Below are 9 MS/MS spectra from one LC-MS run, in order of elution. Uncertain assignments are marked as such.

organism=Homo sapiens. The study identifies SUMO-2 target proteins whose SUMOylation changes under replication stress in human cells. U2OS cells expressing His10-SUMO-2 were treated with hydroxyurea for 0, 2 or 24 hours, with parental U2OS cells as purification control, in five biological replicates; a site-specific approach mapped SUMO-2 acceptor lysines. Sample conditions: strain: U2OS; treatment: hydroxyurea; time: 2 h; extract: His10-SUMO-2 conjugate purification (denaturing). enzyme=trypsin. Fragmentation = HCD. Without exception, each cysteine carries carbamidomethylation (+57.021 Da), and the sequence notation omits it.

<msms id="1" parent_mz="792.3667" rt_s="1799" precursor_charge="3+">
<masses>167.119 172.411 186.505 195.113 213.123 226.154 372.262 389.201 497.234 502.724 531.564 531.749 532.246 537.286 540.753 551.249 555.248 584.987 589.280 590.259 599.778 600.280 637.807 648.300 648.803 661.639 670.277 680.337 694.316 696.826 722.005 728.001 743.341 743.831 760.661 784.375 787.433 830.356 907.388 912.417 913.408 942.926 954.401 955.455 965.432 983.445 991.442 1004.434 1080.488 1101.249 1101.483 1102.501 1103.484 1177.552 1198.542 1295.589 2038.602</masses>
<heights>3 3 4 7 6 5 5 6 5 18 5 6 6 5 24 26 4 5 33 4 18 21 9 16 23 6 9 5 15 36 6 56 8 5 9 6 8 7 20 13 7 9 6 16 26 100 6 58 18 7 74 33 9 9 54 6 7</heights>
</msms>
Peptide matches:
  ESSPPREEAPPPPPPTEDSCAK - very likely
Source protein: DNA-binding protein SATB2 (SATB2, Q9UPW6)
Organism: Homo sapiens
Neutral mass: 2374.078 Da
Peak labels: {"167.12": "internal-PP-28", "195.11": "internal-PP", "502.72": "y9(2+)", "531.75": "b10-18(2+)", "532.25": "b10-17(2+)", "540.75": "b10(2+)", "551.25": "y10(2+)", "589.28": "b11(2+)", "599.78": "y11(2+)", "600.28": "y11(2+) iso1", "637.81": "b12(2+)", "648.30": "y12(2+)", "648.80": "y12(2+) iso1", "680.34": "internal-PPREEA", "696.83": "y13(2+)", "907.39": "y8", "912.42": "b8", "955.46": "a9", "965.43": "b9-18", "983.45": "b9", "1004.43": "y9", "1080.49": "b10", "1101.48": "y10", "1177.55": "b11", "1198.54": "y11", "1295.59": "y12"}

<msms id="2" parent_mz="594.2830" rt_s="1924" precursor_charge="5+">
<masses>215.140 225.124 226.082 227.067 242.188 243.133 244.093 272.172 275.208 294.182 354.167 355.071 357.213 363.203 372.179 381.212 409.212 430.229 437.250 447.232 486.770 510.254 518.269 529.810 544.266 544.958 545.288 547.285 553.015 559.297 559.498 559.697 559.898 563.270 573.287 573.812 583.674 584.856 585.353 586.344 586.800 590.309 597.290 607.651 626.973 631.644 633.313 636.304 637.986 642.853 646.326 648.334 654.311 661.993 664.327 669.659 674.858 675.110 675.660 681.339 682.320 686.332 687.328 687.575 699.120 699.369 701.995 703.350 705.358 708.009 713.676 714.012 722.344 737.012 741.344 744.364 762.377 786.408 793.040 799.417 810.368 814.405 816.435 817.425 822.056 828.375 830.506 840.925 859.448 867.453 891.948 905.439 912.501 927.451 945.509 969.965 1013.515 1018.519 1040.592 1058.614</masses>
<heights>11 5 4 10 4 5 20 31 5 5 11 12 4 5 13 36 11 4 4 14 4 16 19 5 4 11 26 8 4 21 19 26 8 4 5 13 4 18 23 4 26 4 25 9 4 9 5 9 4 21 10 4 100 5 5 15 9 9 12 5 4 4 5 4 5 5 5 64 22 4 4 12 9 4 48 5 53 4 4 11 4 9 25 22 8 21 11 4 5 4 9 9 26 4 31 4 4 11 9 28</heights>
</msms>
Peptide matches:
  DQNENRWQNRKPLSGNSNSSGSESFK as its M+1 isotope - likely
Neutral mass: 2966.379 Da (M+1 peak)
Peak labels: {"226.08": "b2-18", "227.07": "b2-17", "244.09": "b2", "294.18": "y2", "363.20": "y3-18", "381.21": "y3", "510.25": "y4", "597.29": "y5", "636.30": "y6-18", "654.31": "y6", "675.66": "b17(3+)", "713.68": "b18(3+)", "714.01": "b18(3+) iso1", "741.34": "y7", "810.37": "y8-18", "828.38": "y8"}
Another precursor seems to contribute: KLDEEALLKK, 2+, precursor 593.86. Ions: b2 242.19, y2 275.21, b3 357.21, b7 799.42, y7 830.51, b8 912.50, y9 1058.61

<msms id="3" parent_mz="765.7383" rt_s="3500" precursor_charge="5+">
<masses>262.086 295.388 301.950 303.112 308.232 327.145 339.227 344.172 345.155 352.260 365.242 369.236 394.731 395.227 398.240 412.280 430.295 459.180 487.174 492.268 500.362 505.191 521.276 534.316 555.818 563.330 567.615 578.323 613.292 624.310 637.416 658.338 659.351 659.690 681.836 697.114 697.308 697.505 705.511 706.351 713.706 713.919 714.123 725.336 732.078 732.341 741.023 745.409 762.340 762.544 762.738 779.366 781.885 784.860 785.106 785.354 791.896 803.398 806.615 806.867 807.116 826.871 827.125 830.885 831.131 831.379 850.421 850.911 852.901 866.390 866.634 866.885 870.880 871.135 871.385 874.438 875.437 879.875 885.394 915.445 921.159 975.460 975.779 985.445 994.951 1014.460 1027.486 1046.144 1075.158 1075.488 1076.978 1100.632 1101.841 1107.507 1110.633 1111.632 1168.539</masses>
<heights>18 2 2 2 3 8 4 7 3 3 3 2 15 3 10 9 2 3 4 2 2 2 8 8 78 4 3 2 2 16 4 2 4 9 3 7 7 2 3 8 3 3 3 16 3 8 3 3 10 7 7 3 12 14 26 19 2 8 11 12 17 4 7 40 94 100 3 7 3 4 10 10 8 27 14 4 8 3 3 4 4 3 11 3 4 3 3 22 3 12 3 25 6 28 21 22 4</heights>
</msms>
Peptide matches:
  GWTCPSPDSTREDLAYCEHLSDSQEDITWRGR - very likely
Source protein: Bromodomain adjacent to zinc finger domain protein 2A (BAZ2A, Q9UIF9)
Organism: Homo sapiens
Neutral mass: 3823.655 Da
Peak labels: {"327.15": "b3-18", "345.16": "b3", "394.73": "y6(2+)", "487.17": "b4-18", "505.19": "b4", "624.31": "y10(2+)", "658.34": "y5-17", "681.84": "y11(2+)", "725.34": "y12(2+)", "762.34": "precursor-17(5+)", "762.54": "precursor-17(5+) iso1", "762.74": "precursor-17(5+) iso2", "779.37": "y19(3+)", "781.89": "y13(2+)", "850.42": "y14(2+)", "975.46": "y24(3+)", "994.95": "y16(2+)", "1046.14": "y26(3+)", "1075.16": "y27(3+)", "1075.49": "y27(3+) iso1", "1107.51": "y28(3+)", "1168.54": "y19(2+)"}

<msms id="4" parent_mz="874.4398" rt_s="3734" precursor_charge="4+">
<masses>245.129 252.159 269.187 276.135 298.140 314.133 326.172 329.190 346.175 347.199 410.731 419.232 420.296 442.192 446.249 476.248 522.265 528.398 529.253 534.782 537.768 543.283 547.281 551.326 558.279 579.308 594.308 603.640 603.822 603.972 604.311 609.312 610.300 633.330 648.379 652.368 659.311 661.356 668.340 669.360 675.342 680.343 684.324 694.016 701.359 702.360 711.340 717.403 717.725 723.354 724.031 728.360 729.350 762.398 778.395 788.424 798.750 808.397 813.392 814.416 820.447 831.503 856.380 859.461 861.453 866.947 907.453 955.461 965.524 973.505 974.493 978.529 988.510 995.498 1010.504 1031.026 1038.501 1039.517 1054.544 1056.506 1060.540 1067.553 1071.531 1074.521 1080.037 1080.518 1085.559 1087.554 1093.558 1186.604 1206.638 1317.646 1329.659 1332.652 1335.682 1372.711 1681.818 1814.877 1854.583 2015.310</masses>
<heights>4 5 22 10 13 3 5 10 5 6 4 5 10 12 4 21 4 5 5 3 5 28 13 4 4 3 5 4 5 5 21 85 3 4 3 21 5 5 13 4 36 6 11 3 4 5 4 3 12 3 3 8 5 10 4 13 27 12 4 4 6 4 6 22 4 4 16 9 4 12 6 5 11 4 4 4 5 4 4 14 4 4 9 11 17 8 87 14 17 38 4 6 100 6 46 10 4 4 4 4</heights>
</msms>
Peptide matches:
  TPKPVEPAASDLEPFTPTDQSVTPEAIAQGGQSK as its M+1 isotope - very likely
Source protein: Mediator of DNA damage checkpoint protein 1 (MDC1, Q14676)
Organism: Homo sapiens
Neutral mass: 3493.730 Da (M+1 peak)
Peak labels: {"245.13": "internal-PF", "298.14": "internal-EPA", "314.13": "internal-PTD", "326.17": "internal-PVE", "346.18": "internal-PFT", "410.73": "b8(2+)", "419.23": "y4", "442.19": "internal-PTDQ", "446.25": "b9(2+)", "476.25": "y5", "543.28": "y11(2+)", "547.28": "b11(2+)", "603.82": "b12(2+)", "604.31": "y6", "652.37": "b6", "668.34": "b13(2+)", "675.34": "y7", "788.42": "y8", "808.40": "y16(2+)", "820.45": "b8", "859.46": "y9", "907.45": "y18(2+)", "978.53": "b10", "988.51": "y10", "1067.55": "y11-18", "1071.53": "y21-17(2+)", "1080.04": "y21(2+)", "1085.56": "y11", "1093.56": "b11", "1186.60": "y12", "1206.64": "b12", "1335.68": "b13", "1372.71": "y14"}

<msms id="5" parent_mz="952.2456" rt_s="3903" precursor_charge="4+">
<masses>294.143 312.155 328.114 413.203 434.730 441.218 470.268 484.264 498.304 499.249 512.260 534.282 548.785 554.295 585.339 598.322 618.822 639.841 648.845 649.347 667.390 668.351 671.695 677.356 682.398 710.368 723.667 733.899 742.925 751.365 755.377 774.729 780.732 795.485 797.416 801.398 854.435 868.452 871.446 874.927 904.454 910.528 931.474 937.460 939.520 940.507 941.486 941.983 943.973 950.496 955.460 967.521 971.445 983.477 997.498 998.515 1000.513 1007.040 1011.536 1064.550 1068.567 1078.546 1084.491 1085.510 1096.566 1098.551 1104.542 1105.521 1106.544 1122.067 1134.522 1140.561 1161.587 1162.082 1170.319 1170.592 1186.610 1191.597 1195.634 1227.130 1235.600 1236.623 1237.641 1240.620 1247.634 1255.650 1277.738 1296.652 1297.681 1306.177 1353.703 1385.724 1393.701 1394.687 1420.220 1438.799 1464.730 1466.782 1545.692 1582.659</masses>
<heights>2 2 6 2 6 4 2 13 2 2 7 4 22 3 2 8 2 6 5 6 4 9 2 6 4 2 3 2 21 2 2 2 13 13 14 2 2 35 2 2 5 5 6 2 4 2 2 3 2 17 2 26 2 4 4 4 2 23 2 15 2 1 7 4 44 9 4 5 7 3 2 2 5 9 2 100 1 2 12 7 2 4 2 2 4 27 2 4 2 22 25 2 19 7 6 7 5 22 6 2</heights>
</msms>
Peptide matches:
  LIRDSPDAVEVTGLPDDIPFRNPNTYDIHRLEK - near certain
Source protein: General transcription factor II-I repeat domain-containing protein 1 (GTF2IRD1, Q9UHL9)
Organism: Homo sapiens
Neutral mass: 3804.953 Da
Peak labels: {"328.11": "internal-PDD", "434.73": "b8(2+)", "484.26": "b9(2+)", "498.30": "b4", "548.79": "b10(2+)", "585.34": "b5", "598.32": "b11(2+)", "639.84": "b12-18(2+)", "648.85": "b12(2+)", "649.35": "b12(2+) iso1", "668.35": "b13-18(2+)", "671.70": "y16(3+)", "677.36": "b13(2+)", "733.90": "b14(2+)", "780.73": "y19(3+)", "795.49": "y6", "797.42": "b7", "868.45": "b8", "941.49": "y15-18(2+)", "941.98": "y15-17(2+)", "950.50": "y15(2+)", "967.52": "b9", "1007.04": "y16(2+)", "1064.55": "y17(2+)", "1068.57": "a10", "1078.55": "b10-18", "1096.57": "b10", "1122.07": "y18(2+)", "1161.59": "y19-18(2+)", "1162.08": "y19-17(2+)", "1170.59": "y19(2+)", "1195.63": "b11", "1227.13": "y20(2+)", "1255.65": "y21(2+)", "1306.18": "y22(2+)", "1353.70": "b13", "1385.72": "y11", "1420.22": "y24(2+)", "1438.80": "a14", "1466.78": "b14"}

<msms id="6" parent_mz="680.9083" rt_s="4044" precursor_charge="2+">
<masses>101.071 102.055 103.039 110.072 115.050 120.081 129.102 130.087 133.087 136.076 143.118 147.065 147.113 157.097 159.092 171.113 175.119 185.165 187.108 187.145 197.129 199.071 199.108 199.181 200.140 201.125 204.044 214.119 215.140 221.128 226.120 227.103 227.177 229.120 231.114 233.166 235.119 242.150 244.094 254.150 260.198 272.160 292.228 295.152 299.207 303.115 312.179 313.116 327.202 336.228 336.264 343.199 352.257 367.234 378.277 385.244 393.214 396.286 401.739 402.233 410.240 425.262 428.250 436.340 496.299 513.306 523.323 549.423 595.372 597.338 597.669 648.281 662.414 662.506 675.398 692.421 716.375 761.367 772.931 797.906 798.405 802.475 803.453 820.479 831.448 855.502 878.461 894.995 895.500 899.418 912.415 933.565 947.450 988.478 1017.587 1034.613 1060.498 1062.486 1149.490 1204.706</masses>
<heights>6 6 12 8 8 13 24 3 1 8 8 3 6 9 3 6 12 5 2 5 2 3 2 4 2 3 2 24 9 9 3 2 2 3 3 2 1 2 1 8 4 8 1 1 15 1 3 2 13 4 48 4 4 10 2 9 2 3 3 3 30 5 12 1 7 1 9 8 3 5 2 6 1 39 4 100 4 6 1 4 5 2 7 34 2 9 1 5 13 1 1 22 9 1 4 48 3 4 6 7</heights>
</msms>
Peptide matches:
  [+43.0058]-IGITLQPVALHR - near certain
Source protein: YEATS domain-containing protein 2 (YEATS2, Q9ULM3)
Organism: Homo sapiens
Neutral mass: 1359.802 Da
Peak labels: {"101.07": "Q immonium", "110.07": "H immonium", "129.10": "a1", "143.12": "internal-GI-28", "157.10": "b1", "171.11": "internal-GI", "175.12": "y1", "187.15": "internal-IT-28", "197.13": "internal-PV", "214.12": "b2", "215.14": "internal-IT", "226.12": "internal-QP", "242.15": "internal-LQ", "254.15": "internal-GIT-18", "272.16": "internal-GIT", "295.15": "y2-17", "299.21": "a3", "312.18": "y2", "327.20": "b3", "343.20": "internal-TLQ", "385.24": "internal-GITL", "402.23": "y7-17(2+)", "410.24": "b4-18", "425.26": "y3", "428.25": "b4", "496.30": "y4", "523.32": "b5-18", "595.37": "y5", "675.40": "y6-17", "692.42": "y6", "803.45": "y7-17", "820.48": "y7", "933.57": "y8", "1017.59": "y9-17", "1034.61": "y9", "1204.71": "y11"}

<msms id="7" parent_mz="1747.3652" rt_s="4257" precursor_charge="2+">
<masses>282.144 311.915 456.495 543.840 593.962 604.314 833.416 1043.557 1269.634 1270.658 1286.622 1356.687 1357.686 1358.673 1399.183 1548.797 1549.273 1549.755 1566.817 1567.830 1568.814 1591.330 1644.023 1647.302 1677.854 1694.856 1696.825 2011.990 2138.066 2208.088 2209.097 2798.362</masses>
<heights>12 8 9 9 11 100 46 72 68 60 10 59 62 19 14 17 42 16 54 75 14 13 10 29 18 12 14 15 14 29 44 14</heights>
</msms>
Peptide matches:
  AMPVPTTPEFQSPVTTDQPISPEPITQPSCIK - very likely
Source protein: Mediator of DNA damage checkpoint protein 1 (MDC1, Q14676)
Organism: Homo sapiens
Neutral mass: 3492.716 Da
Peak labels: {"604.31": "y5", "833.42": "y7", "1043.56": "y9", "1269.63": "y11", "1286.62": "b12", "1356.69": "y12", "1357.69": "y12 iso1", "1548.80": "y14-18", "1566.82": "y14", "1567.83": "y14 iso1", "1677.85": "y15-17", "1694.86": "y15", "2011.99": "y18", "2138.07": "b20", "2208.09": "y20", "2209.10": "y20 iso1"}

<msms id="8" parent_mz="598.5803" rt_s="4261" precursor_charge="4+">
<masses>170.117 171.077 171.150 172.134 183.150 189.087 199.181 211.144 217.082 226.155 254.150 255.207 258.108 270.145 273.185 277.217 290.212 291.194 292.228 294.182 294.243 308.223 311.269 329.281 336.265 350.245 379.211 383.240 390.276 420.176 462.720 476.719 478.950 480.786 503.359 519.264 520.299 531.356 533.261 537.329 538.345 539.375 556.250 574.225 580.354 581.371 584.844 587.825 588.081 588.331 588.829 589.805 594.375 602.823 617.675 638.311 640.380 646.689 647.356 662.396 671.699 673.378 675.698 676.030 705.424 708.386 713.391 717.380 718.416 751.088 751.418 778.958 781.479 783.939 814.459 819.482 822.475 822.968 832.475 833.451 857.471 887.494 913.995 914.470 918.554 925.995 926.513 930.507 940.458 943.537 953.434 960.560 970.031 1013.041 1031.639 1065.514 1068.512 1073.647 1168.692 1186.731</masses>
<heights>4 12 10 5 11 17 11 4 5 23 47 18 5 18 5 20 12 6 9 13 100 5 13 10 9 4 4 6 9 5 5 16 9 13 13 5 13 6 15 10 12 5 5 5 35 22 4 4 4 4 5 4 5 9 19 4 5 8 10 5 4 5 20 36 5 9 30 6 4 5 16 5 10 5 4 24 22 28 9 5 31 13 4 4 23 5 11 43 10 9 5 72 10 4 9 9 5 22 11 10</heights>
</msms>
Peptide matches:
  [+43.0058]-PLLSSHFDQHLLPQRVSVFK - near certain
Source protein: Zinc finger protein 687 (ZNF687, Q8N1G0)
Organism: Homo sapiens
Neutral mass: 2390.292 Da
Peak labels: {"226.16": "a2", "254.15": "b2", "294.18": "y2", "379.21": "internal-QHL", "480.79": "y8(2+)", "537.33": "y9(2+)", "617.68": "y15(3+)", "646.69": "y16(3+)", "662.40": "y11(2+)", "675.70": "y17(3+)", "676.03": "y17(3+) iso1", "713.39": "y18(3+)", "718.42": "y6-17", "751.09": "y19(3+)", "783.94": "y13(2+)", "857.47": "y14(2+)", "926.00": "y15(2+)", "940.46": "b8", "943.54": "y8-17", "960.56": "y8", "1013.04": "y17(2+)", "1068.51": "b9", "1073.65": "y9", "1186.73": "y10"}

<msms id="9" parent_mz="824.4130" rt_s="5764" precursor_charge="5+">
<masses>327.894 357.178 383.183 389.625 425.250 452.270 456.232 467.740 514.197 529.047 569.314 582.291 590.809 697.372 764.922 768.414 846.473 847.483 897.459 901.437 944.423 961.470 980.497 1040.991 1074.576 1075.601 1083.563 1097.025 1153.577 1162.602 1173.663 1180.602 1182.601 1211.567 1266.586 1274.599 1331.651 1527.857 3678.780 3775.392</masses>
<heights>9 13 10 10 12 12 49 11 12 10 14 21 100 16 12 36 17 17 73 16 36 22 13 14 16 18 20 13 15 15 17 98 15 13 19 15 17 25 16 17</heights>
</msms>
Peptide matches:
  YLQDLLAWVEENQHRVDGAEWGVDLPSVEAQLGSHR as its M+1 isotope - toss-up
Neutral mass: 4117.029 Da (M+1 peak)
Peak labels: {"357.18": "internal-LQD", "456.23": "y4", "569.31": "y5", "582.29": "y11-17(2+)", "590.81": "y11(2+)", "697.37": "y6", "768.41": "y7", "897.46": "y8", "1083.56": "y10", "1162.60": "y11-18", "1180.60": "y11"}